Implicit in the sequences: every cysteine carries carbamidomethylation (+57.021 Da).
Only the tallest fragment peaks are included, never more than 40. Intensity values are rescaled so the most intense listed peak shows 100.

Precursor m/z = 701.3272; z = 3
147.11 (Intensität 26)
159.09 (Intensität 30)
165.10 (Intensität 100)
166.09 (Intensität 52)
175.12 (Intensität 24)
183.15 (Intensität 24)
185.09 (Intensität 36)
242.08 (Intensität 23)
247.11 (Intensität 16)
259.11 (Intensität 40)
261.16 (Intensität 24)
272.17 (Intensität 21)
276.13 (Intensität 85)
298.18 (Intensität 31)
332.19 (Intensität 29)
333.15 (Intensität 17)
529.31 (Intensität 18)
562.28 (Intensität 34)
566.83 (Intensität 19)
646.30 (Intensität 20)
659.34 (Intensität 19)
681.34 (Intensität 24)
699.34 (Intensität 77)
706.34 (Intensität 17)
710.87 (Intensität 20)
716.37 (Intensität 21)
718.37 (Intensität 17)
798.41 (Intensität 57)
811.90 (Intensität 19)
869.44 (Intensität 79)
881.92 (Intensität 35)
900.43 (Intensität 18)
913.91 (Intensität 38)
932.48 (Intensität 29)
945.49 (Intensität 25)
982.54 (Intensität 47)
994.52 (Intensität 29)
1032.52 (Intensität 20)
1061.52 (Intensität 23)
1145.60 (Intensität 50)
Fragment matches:
  147.11 y1
  259.11 b2-NH3
  261.16 y3
  276.13 b2
  332.19 y4
  333.15 b3
  562.28 y6
  681.34 y7-H2O
  699.34 y7
  710.87 y13++
  798.41 y8
  811.90 y15++
  869.44 y9
  881.92 y17-CH4SO++
  913.91 y17++
  982.54 y10
  1145.60 y11
Proposed peptide: FQGM[+15.9949]SDFQYLAVHTEAGGK (secure)
Molecular formula: C93H136N24O30S
Monoisotopic mass: 2100.9575 Da
Precursor error: +1.1 ppm
Cleavages seen: 13 of 18
Organism: Homo sapiens
Order not shown by the fragments: F1-Q2, S5-D6, F7-Q8, T14-E15

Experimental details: Sample organism: Homo sapiens. Conditions of this sample: strain: SNU175. Protein cleavage by trypsin. Method used for fragmentation: HCD.